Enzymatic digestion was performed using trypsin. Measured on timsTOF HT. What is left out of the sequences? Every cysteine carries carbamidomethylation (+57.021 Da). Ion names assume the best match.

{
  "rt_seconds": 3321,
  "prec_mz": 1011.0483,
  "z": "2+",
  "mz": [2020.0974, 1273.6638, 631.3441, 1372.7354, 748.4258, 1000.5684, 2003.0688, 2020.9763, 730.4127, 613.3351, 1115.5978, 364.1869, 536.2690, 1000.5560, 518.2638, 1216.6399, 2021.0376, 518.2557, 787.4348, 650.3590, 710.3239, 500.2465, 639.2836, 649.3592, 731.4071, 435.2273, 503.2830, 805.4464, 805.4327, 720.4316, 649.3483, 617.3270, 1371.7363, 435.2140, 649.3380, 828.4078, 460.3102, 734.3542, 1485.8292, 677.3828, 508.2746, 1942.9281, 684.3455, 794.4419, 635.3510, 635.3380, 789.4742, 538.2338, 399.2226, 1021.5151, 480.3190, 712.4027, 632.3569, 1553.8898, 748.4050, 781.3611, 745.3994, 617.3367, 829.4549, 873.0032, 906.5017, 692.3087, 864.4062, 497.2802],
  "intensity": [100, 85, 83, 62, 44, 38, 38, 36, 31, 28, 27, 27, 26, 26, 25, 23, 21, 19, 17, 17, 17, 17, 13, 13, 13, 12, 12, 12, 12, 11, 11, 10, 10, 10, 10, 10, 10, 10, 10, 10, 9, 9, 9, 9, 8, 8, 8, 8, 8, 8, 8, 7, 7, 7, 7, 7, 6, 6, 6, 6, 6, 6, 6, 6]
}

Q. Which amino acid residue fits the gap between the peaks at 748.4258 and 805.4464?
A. Taking the difference yields 57.0206, in agreement with glycine (G), residue mass 57.0215.

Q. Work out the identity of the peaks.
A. b3 at 364.1869; b4 at 435.2273; y4 at 460.3102; a5 at 508.2746; b5-H2O at 518.2638; b5 at 536.2690; b6-H2O at 631.3441; b6 at 649.3592; a7 at 720.4316; b7-H2O at 730.4127; b7 at 748.4258; b8-H2O at 787.4348; y7 at 789.4742; b8 at 805.4464; y16++ at 829.4549; b9 at 906.5017; y9 at 1000.5684; b10 at 1021.5151; y10 at 1115.5978; y11 at 1216.6399; y12 at 1273.6638; y13 at 1372.7354; y14 at 1485.8292

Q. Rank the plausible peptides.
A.
* SYIATLVGTDPNTDISLLK, 0.99

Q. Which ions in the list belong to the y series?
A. y4, y7, y9, y10, y11, y12, y13, y14 and y16.